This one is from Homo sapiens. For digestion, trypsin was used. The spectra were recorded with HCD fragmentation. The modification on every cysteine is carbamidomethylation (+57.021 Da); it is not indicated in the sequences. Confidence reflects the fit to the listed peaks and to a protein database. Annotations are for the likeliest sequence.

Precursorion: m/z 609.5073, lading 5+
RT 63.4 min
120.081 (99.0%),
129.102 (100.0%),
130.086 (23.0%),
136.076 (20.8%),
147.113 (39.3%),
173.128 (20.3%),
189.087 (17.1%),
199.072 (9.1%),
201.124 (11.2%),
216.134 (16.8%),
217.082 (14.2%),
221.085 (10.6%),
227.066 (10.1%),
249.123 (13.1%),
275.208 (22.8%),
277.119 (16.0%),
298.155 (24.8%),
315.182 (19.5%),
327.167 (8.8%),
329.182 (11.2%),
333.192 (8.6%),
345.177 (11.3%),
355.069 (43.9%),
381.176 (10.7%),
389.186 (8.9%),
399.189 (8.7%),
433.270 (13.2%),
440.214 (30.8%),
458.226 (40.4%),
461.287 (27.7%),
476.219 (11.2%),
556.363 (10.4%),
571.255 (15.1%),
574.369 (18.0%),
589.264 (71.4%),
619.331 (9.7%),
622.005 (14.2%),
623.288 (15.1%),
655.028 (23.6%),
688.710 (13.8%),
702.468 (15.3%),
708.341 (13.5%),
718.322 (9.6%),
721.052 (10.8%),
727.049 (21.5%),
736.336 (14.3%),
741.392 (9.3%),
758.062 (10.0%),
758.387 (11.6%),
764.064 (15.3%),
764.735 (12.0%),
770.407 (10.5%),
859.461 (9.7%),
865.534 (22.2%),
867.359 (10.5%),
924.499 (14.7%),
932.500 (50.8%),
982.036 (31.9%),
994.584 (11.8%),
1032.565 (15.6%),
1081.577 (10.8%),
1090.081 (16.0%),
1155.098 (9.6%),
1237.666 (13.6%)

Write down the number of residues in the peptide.
The peptide has 24 residues.

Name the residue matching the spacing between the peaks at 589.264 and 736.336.
The match is phenylalanine (F): gap 147.072, residue mass 147.068.

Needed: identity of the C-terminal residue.
Lysine (K).

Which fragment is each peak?
147.113 (y1), 275.208 (y2), 461.287 (y3), 574.369 (y4), 702.468 (y5), 865.534 (y6), 433.270 (y6++), 994.584 (y7), 1237.666 (y9), 619.331 (y9++), 932.500 (y14++), 622.005 (y14+++), 982.036 (y15++), 655.028 (y15+++), 1032.565 (y16++), 688.710 (y16+++), 1090.081 (y17++), 727.049 (y17+++), 329.182 (b3), 458.226 (b4), 589.264 (b5), 736.336 (b6), 129.102 (y1-H2O), 130.086 (y1-NH3), 556.363 (y4-H2O), 859.461 (y13-NH3++), 1081.577 (y17-NH3++), 440.214 (b4-H2O), 571.255 (b5-H2O), 718.322 (b6-H2O), 708.341 (a6), 173.128 (TV-CO internal), 189.087 (DT-CO internal), 199.072 (DT-H2O internal), 201.124 (TV internal), 216.134 (SK internal), 217.082 (DT internal), 249.123 (FE-CO internal), 277.119 (FE internal), 315.182 (WK internal), 327.167 (SKE-H2O internal), 345.177 (SKE internal), 389.186 (KEM internal), 476.219 (SKEM internal), 120.081 (imm. F), 136.076 (imm. Y)

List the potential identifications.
{"[+42.0106]-ASKEMFEDTVEERVINEEYKIWKK": "confident"}

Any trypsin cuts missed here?
Uncut after K3, R13, K20 and K23; total 4.